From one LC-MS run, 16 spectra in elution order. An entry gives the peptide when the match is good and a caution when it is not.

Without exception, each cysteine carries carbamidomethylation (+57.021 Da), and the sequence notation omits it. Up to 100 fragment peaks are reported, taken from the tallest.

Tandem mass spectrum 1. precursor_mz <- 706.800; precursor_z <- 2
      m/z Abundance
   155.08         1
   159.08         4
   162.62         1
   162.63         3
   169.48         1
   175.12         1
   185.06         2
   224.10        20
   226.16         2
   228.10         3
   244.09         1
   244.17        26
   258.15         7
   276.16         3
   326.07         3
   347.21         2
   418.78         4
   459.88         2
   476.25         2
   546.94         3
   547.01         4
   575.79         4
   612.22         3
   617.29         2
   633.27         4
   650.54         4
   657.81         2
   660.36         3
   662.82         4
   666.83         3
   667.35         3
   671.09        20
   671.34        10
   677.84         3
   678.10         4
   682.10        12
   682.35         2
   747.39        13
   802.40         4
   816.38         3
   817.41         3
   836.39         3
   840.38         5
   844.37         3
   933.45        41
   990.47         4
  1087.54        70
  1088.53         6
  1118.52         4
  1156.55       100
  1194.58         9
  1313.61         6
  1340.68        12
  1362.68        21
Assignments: internal-PG 155.08; b(2) 159.08; y(2)-H2O 226.16; b(3)-H3PO4 228.10; internal-GGE 244.09; y(2) 244.17; b(3) 326.07; prec-H3PO4++ 657.81; y(6) 660.36; y(7) 747.39; y(9) 933.45; y(10) 990.47; y(11) 1087.54; y(12)-H3PO4 1156.55
First choice: SAS(+79.97)PGGESDSTLPK
ID confidence: 95%

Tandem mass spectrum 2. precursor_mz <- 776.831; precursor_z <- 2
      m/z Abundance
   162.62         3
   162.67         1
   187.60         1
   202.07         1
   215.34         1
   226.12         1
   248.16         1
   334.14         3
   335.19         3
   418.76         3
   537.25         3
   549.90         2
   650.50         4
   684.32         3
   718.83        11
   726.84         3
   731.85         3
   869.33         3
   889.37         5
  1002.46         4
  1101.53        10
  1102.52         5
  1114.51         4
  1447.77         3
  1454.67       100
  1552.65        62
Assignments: y(2) 248.16; y(3) 335.19; y(5) 537.25; y(6) 684.32; b(7) 869.33; y(10) 1114.51; prec 1552.65
First choice: RDS(+79.97)STEIFSDSTK
ID confidence: 60%
Other possibilities: RDSS(+79.97)TEIFSDSTK (prob. 15%); RDSST(+79.97)EIFSDSTK (prob. 10%)
Too few site-determining ions to place the modification firmly.

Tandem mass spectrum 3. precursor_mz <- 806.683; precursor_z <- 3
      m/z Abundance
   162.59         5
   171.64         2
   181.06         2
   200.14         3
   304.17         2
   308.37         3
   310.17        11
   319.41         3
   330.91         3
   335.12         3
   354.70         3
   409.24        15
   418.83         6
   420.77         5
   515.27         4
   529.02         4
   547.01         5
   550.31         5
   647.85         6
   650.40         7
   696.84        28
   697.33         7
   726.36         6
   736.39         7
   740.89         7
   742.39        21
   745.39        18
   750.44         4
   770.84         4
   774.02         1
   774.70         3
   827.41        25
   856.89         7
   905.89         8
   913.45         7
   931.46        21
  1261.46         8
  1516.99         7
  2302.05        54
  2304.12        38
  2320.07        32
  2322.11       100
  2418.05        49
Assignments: y(2) 310.17; y(3) 409.24; b(4) 515.27; y(6) 726.36; prec-H3PO4+++ 774.02; y(7) 827.41
First choice: LTYHSSSFEEDS(+79.97)KTTTDVYK
ID confidence: 25%
Other possibilities: LTYHS(+79.97)SSFEEDSKTTTDVYK (prob. 20%); LTYHSS(+79.97)SFEEDSKTTTDVYK (prob. 20%); LTYHSSS(+79.97)FEEDSKTTTDVYK (prob. 15%); something unlisted (prob. 20%)
Too few site-determining ions to place the modification firmly.

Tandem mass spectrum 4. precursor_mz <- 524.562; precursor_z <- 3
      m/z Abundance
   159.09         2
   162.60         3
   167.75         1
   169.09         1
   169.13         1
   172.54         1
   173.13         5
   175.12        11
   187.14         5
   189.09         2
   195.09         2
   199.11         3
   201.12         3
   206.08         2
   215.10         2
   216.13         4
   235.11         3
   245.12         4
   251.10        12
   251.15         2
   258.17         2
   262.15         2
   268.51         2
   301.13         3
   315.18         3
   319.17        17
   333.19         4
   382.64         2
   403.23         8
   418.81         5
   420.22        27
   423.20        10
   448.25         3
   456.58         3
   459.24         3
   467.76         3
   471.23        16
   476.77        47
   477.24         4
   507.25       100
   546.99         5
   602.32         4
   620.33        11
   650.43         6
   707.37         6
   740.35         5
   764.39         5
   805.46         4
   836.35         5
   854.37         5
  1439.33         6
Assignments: internal-SL-CO 173.13; y(1) 175.12; internal-ST 189.09; b(2)-NH3 199.11; internal-SL 201.12; b(2) 216.13; y(2)-NH3 245.12; y(2) 262.15; y(3) 319.17; y(4) 420.22; y(5) 507.25; y(6)-H2O 602.32; y(6) 620.33; y(7) 707.37; y(8) 764.39; b(8)-H3PO4 854.37
First choice: SKS(+79.97)FDYGSLSTGSR
ID confidence: 80%
Other possibilities: SKSFDY(+79.97)GSLSTGSR (prob. 10%); S(+79.97)KSFDYGSLSTGSR (prob. 5%)
Too few site-determining ions to place the modification firmly.

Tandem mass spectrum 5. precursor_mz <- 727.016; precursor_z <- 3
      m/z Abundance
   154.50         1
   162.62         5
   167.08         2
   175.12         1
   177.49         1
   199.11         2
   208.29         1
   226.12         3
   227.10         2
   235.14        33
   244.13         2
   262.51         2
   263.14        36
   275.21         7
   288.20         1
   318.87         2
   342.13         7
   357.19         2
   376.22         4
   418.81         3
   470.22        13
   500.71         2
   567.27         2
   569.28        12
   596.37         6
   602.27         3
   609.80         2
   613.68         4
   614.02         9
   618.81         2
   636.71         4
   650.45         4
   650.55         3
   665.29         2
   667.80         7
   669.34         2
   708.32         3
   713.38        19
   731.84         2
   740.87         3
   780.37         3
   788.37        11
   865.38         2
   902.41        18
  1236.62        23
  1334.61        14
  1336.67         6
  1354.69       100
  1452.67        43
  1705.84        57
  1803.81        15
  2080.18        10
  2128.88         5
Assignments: internal-PE-CO 199.11; internal-PE 227.10; a(2) 235.14; internal-DK 244.13; b(2) 263.14; y(2) 275.21; internal-PED 342.13; b(3) 376.22; internal-PEDK 470.22; y(11)-H3PO4++ 618.81; y(11)++ 667.80; y(6) 713.38; y(12)++ 731.84; y(15)++ 902.41; y(11)-H3PO4 1236.62; y(11) 1334.61; y(15)-H3PO4 1705.84; y(15) 1803.81
First choice: VYLPEDKPPPYS(+79.97)PPEDKK
ID confidence: 90%

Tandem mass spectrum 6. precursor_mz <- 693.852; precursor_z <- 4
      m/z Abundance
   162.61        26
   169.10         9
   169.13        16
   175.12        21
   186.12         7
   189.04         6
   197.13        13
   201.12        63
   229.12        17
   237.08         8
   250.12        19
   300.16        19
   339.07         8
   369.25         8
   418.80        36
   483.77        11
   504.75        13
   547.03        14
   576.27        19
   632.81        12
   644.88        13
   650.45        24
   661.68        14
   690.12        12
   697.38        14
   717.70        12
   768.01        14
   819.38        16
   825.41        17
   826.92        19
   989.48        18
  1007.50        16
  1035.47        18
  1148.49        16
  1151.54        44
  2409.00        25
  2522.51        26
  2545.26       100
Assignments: y(1) 175.12; a(2) 201.12; b(2) 229.12; b(3) 300.16; y(11)++ 576.27; y(16)++ 826.92; b(9)-H2O 989.48; b(9) 1007.50; y(11) 1151.54
First choice: DLAAEQNKHITSISIGSAEGFNKADR
ID confidence: 90%

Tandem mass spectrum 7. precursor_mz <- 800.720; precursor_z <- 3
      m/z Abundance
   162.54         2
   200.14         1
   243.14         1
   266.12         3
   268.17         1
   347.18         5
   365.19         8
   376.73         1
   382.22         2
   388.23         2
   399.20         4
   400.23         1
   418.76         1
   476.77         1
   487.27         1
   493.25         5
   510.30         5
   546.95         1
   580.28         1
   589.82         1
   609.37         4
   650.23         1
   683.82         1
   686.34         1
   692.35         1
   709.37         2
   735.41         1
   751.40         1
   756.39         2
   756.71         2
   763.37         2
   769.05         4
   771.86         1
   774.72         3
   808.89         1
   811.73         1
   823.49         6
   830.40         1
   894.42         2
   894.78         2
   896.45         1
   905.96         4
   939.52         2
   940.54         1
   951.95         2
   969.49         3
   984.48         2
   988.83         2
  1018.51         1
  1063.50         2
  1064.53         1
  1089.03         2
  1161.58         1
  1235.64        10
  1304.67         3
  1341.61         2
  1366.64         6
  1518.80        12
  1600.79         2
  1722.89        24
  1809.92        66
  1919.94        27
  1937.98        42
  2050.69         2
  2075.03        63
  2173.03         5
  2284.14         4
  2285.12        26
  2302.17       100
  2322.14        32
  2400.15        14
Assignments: a(2) 200.14; internal-HQ 266.12; internal-APV 268.17; b(3)-H2O 347.18; b(3) 365.19; y(7)++ 376.73; y(4)-H2O 382.22; y(4) 400.23; y(9)++ 476.77; b(4) 493.25; b(5) 580.28; y(11)++ 589.82; y(14)-H3PO4++ 709.37; y(7)-NH3 735.41; y(15)++ 808.89; y(8) 823.49; y(19)-H3PO4++ 969.49; b(21)-H3PO4++ 1064.53; y(12) 1235.64; y(13)-H3PO4 1304.67; y(15)-H3PO4 1518.80; y(17)-H3PO4 1722.89; y(18)-H3PO4 1809.92; y(19)-H3PO4 1937.98; y(20)-H3PO4 2075.03; y(20) 2173.03; prec 2400.15
First choice: NLHQSGFTLS(+79.97)GPEEAPVRPAGR
ID confidence: 95%

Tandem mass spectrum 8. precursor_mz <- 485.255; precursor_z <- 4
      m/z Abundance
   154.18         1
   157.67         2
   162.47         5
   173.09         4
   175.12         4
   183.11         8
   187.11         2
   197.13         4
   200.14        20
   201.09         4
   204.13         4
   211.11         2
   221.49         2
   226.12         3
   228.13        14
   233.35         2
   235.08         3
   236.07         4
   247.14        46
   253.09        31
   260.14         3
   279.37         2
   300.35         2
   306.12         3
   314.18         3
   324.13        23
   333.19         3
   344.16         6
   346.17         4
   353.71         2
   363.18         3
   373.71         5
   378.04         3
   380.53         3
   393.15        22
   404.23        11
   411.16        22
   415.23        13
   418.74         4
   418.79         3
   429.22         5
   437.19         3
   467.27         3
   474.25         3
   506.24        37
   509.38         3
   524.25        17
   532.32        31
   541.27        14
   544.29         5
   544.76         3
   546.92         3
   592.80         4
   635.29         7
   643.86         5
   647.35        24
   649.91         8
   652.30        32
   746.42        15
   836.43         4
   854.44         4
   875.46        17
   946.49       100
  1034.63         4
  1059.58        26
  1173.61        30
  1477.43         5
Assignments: internal-AT 173.09; y(1) 175.12; internal-KA 200.14; internal-AE 201.09; internal-IN 228.13; b(2)-H2O 235.08; b(2) 253.09; b(3)-H2O 306.12; b(3) 324.13; y(3) 333.19; y(7)++ 373.71; b(4)-H2O 393.15; y(4) 404.23; b(4) 411.16; y(8)-H2O++ 429.22; b(5)-H2O 506.24; b(5) 524.25; y(5) 532.32; y(12)++ 643.86; y(6) 647.35; y(7) 746.42; y(8) 875.46; y(9) 946.49; y(10) 1059.58; y(11) 1173.61
First choice: DHASIQINIAEVDKATGR
ID confidence: 99%

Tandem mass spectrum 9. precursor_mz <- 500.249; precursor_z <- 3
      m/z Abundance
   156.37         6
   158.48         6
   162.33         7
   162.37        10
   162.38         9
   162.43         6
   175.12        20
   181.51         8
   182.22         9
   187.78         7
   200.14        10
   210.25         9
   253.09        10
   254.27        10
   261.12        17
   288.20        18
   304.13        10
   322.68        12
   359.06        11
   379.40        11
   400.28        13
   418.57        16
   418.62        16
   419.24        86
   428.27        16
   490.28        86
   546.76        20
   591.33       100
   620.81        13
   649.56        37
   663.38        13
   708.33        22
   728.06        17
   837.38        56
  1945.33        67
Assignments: y(1) 175.12; a(2) 200.14; internal-HD 253.09; y(2) 288.20; internal-TAM 304.13; y(6)-H2O++ 322.68; y(3) 419.24; y(4) 490.28; y(5) 591.33; b(6) 708.33; b(7) 837.38
First choice: NLHDLDEATAMIR
ID confidence: 99%

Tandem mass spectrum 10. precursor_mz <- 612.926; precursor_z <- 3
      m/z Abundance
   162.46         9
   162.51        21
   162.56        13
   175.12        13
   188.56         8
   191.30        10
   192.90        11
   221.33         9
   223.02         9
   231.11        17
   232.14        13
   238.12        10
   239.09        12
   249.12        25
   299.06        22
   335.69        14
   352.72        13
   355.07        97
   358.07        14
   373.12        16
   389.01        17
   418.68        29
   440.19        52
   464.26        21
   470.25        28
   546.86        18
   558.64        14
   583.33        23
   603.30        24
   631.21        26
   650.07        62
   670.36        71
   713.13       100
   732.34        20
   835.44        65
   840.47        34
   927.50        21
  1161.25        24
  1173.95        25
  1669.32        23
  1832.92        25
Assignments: y(1) 175.12; y(2) 232.14; a(2) 249.12; y(6)++ 335.69; y(9)++ 464.26; y(4) 470.25; y(5) 583.33; y(11)++ 603.30; y(6) 670.36; y(8) 840.47; y(9) 927.50
First choice: EFGS(+79.97)MDYSGLSLTHGR
ID confidence: 98%

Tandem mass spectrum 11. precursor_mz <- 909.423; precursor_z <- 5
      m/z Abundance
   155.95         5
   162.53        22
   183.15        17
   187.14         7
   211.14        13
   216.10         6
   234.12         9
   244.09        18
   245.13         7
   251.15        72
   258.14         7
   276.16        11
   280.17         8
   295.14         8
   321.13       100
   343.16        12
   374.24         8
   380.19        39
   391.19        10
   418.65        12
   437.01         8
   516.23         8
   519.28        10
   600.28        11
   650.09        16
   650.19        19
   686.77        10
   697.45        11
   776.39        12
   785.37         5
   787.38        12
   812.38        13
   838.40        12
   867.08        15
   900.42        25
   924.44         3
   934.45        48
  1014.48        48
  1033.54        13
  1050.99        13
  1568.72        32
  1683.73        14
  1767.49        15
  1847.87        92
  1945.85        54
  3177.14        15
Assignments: b(2) 251.15; y(2)-H2O 258.14; y(2) 276.16; b(3) 380.19; y(3) 391.19; y(4) 519.28; b(5) 600.28; y(6) 776.39; y(8) 934.45
First choice: LHEGYASASMLEEQAHDKFPLSTAPIS(+79.97)PQMYVGTQEKDEK
ID confidence: 30%
Other possibilities: LHEGYASAS(+79.97)MLEEQAHDKFPLSTAPISPQMYVGTQEKDEK (prob. 10%); LHEGYAS(+79.97)ASMLEEQAHDKFPLSTAPISPQMYVGTQEKDEK (prob. 10%); LHEGYASASMLEEQAHDKFPLS(+79.97)TAPISPQMYVGTQEKDEK (prob. 5%); something unlisted (prob. 45%)
Too few site-determining ions to place the modification firmly.

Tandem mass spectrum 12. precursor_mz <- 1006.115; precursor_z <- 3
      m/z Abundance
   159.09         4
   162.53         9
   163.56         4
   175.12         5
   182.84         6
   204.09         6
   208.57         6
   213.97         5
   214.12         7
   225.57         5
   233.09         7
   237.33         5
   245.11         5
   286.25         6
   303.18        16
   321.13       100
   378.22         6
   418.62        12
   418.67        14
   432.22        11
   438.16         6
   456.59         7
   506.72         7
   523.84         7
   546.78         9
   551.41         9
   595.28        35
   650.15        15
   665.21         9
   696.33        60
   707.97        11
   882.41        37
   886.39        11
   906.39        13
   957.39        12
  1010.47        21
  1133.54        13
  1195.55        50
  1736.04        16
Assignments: imm(W) 159.09; y(1) 175.12; internal-VN 214.12; y(2) 303.18; y(3) 432.22; y(4) 595.28; y(5) 696.33; y(6) 882.41; y(7) 1010.47; y(9) 1195.55
First choice: LDWDDRAVNDLEDTYGQQWTYEQR
ID confidence: 90%

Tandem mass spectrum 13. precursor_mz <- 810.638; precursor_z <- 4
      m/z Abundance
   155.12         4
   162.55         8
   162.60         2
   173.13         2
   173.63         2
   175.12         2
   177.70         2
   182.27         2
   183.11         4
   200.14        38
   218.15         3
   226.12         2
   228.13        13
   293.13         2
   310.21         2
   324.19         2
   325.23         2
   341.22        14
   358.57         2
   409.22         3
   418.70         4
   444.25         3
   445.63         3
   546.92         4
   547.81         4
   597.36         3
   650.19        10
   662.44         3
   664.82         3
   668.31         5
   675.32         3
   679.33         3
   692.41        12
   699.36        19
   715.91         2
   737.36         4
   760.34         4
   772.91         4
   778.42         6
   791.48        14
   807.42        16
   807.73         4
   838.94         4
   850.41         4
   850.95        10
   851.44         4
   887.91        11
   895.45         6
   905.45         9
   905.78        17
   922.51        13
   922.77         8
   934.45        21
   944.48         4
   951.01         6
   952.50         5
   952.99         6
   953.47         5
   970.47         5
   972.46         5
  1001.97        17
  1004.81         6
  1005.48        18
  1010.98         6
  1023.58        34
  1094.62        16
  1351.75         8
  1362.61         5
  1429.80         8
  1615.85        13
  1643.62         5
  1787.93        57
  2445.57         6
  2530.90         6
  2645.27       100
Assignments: y(1) 175.12; a(2) 200.14; b(2) 228.13; b(3)-NH3 324.19; b(3) 341.22; y(3) 409.22; y(6) 692.41; y(13)++ 772.91; y(7) 791.48; y(8) 922.51; y(27)+++ 1004.81; y(12) 1429.80; y(14) 1615.85; y(24) 2645.27
First choice: NLLSS(+79.97)PEGEDKATSDADLKEHMVGIIFSR
ID confidence: 60%
Other possibilities: NLLSSPEGEDKATS(+79.97)DADLKEHMVGIIFSR (prob. 10%); NLLS(+79.97)SPEGEDKATSDADLKEHMVGIIFSR (prob. 10%); NLLSSPEGEDKAT(+79.97)SDADLKEHMVGIIFSR (prob. 5%)
Too few site-determining ions to place the modification firmly.

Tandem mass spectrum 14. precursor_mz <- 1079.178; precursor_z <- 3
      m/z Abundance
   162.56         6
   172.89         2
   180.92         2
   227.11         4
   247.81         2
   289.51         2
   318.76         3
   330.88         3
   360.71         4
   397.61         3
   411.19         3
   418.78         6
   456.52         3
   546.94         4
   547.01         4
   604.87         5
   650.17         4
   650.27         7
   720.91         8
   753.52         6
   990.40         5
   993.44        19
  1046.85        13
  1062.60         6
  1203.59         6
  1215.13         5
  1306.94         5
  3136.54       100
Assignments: b(2)-NH3 227.11; b(7)++ 411.19; y(11)++ 604.87; y(13)-H3PO4++ 720.91; y(7) 753.52; b(9) 993.44; b(11) 1203.59
First choice: SRPAMYDATPISYEDYS(+79.97)PDDKPLVALIK
ID confidence: 55%
Other possibilities: something unlisted (prob. 45%)

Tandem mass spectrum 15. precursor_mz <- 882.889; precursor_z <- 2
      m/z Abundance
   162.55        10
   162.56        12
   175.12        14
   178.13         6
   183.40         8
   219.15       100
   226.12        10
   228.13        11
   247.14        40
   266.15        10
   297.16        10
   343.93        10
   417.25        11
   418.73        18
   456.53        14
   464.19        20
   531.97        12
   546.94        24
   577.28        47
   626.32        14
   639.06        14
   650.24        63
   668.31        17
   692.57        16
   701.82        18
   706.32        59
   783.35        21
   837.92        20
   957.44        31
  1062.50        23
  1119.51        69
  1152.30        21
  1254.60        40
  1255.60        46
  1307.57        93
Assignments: y(1) 175.12; a(2) 219.15; b(2) 247.14; b(4) 417.25; y(3) 464.19; y(4) 577.28; y(5) 706.32; y(9)-H3PO4 1062.50; y(10)-H3PO4 1119.51; y(12)-H3PO4 1307.57
First choice: FVLGMGS(+79.97)SSIELCER
ID confidence: 45%
Other possibilities: FVLGMGSS(+79.97)SIELCER (prob. 30%); FVLGMGSSS(+79.97)IELCER (prob. 20%)
Too few site-determining ions to place the modification firmly.

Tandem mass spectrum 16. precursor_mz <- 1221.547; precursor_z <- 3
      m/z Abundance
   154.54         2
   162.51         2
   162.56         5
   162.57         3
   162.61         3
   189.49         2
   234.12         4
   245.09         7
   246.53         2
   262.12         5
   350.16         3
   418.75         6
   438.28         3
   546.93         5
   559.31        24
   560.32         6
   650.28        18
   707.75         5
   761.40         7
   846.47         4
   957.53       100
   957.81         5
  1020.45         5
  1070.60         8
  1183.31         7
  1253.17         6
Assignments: a(2) 234.12; b(2)-NH3 245.09; b(2) 262.12; y(5) 559.31; y(7) 761.40; y(9) 957.53; y(10) 1070.60
First choice: NFS(+79.97)PLATDIMSHTCGSLDESADYLPVTTPSVEK
ID confidence: 25%
Other possibilities: NFSPLATDIMSHTCGSLDES(+79.97)ADYLPVTTPSVEK (prob. 10%); NFSPLATDIMSHTCGS(+79.97)LDESADYLPVTTPSVEK (prob. 5%); NFSPLATDIMS(+79.97)HTCGSLDESADYLPVTTPSVEK (prob. 5%); something unlisted (prob. 55%)
Too few site-determining ions to place the modification firmly.

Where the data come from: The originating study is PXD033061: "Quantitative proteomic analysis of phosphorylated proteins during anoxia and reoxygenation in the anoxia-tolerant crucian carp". Sample source (organism): Carassius carassius. Sample details: material: brain; extract: phosphopeptides (TiO2 enrichment). The protease used was trypsin. Spectrometer: Q Exactive.